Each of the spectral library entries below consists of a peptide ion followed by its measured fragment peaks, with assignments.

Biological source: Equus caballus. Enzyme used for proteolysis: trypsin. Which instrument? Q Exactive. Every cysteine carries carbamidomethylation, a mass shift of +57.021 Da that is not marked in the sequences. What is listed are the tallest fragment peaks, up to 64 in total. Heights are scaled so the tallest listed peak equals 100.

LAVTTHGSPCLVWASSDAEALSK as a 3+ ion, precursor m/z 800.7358
* 110.072 (8%) imm(H)
* 115.087 (6%)
* 127.087 (5%)
* 129.103 (28%) y_1-H2O
* 130.065 (25%)
* 130.086 (6%) y_1-NH3
* 132.081 (16%)
* 136.076 (7%)
* 147.113 (11%) y_1
* 157.134 (13%) a_2
* 158.097 (5%)
* 159.092 (100%) imm(W)
* 170.060 (6%)
* 171.077 (7%)
* 171.113 (4%) internal AV
* 185.129 (23%) b_2
* 187.087 (5%)
* 201.087 (9%) internal AE
* 201.124 (4%) y_4-NH3 2+
* 216.135 (6%) y_2-H2O
* 230.096 (5%) internal PC-CO
* 230.129 (10%) internal WA-CO
* 234.145 (22%) y_2
* 241.097 (4%)
* 242.114 (4%) internal GSP
* 258.091 (6%) internal PC
* 258.124 (8%) internal WA
* 272.125 (7%) internal AEA
* 282.121 (4%) internal HGS
* 290.099 (5%) internal SSD
* 316.114 (4%) internal DAE
* 343.162 (5%)
* 347.229 (11%) y_3
* 361.136 (5%) internal ASSD
* 371.175 (5%) internal PCL
* 387.150 (7%) internal DAEA
* 418.267 (19%) y_4
* 467.243 (5%)
* 474.186 (4%)
* 490.178 (4%)
* 498.751 (4%)
* 512.749 (9%) b_10 2+
* 543.206 (6%)
* 547.310 (7%) y_5
* 561.217 (9%)
* 618.347 (9%) y_6
* 623.352 (6%) b_6
* 632.252 (5%)
* 680.376 (6%) b_7
* 733.374 (8%) y_7
* 744.360 (5%)
* 749.407 (4%)
* 767.406 (26%) b_8
* 820.405 (12%) y_8
* 907.437 (32%) y_9
* 933.481 (15%)
* 978.475 (26%) y_10
* 996.494 (4%) a_10
* 1024.490 (25%) b_10
* 1109.582 (9%) a_11
* 1137.573 (24%) b_11
* 1164.555 (19%) y_11
* 1208.645 (5%) a_12
* 1236.643 (22%) b_12
Probability: 0.99